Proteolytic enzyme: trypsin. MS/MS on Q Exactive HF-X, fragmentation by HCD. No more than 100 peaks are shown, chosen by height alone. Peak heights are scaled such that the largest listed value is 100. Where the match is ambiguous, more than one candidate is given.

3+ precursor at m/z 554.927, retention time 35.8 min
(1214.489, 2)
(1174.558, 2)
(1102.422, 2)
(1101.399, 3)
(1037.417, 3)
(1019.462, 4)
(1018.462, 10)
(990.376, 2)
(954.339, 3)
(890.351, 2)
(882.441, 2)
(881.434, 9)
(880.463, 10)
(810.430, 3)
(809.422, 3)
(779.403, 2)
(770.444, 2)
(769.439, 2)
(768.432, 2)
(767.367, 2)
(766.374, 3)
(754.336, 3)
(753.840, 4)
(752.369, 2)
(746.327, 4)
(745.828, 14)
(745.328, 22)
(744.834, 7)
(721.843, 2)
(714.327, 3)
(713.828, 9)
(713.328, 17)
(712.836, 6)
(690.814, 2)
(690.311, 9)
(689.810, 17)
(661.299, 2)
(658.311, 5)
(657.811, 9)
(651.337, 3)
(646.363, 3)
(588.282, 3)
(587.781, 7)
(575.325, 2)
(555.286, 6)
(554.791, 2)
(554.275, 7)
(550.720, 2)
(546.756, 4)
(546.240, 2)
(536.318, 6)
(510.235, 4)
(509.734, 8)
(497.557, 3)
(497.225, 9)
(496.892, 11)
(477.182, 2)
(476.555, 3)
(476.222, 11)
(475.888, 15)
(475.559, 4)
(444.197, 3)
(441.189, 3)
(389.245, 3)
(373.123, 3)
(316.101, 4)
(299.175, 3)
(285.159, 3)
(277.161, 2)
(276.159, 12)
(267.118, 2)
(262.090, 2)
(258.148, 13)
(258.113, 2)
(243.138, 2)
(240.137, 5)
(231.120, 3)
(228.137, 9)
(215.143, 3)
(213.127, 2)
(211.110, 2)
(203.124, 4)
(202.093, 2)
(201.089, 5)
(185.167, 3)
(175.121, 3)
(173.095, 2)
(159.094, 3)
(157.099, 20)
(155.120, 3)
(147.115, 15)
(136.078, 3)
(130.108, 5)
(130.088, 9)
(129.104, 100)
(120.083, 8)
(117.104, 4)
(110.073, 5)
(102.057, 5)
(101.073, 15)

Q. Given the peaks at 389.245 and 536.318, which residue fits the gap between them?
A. Observed 147.073, residue mass 147.068, matched to phenylalanine (F).

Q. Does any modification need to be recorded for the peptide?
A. The answer is yes: oxidation on M5.

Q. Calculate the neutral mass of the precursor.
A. 1661.759 Da, which is the difference m/z − 1.00728 multiplied by 3.

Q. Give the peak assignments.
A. 147.115 y1 +K; 276.159 y2 +E; 389.245 y3 +I; 536.318 y4 +F; 766.374 y6 +DD; 1018.462 y8 +HD; 509.734 y8²⁺; 1174.558 y10 +GV; 587.781 y10²⁺; 661.299 y11²⁺ +M[+15.9949]; 689.810 y12²⁺ +G; 753.840 y13²⁺ +Q; 157.099 b2 +GV; 285.159 b3 +Q; 546.240 b6 +GM[+15.9949]G; 130.088 y1-NH3; 258.148 y2-H2O; 657.811 y12-CH4SO²⁺; 721.843 y13-CH4SO²⁺; 744.834 y13-H2O²⁺; 745.328 y13-NH3²⁺; 129.104 a2; 215.143 internal IE-CO; 243.138 internal IE; 262.090 internal GM[+15.9949]G; 101.073 imm. Q; 102.057 imm. E; 110.073 imm. H; 120.083 imm. F; 130.108 a2+i; 277.161 y2+i; 510.235 y8²⁺+i; 588.282 y10²⁺+i; 658.311 y12-CH4SO²⁺+i; 690.311 y12²⁺+i; 690.814 y12²⁺+2i; 745.828 y13-NH3²⁺+i; 746.327 y13-NH3²⁺+2i; 754.336 y13²⁺+i; 1019.462 y8+i

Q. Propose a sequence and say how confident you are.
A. {"GVQGM[+15.9949]GVHDDDFIEK": "firm"}
Likely also present: VQAYAAIESR/2 at m/z 554.30, with 175.121 y1; 228.137 b2; 299.175 b3; 575.325 y5; 646.363 y6; 809.422 y7; 880.463 y8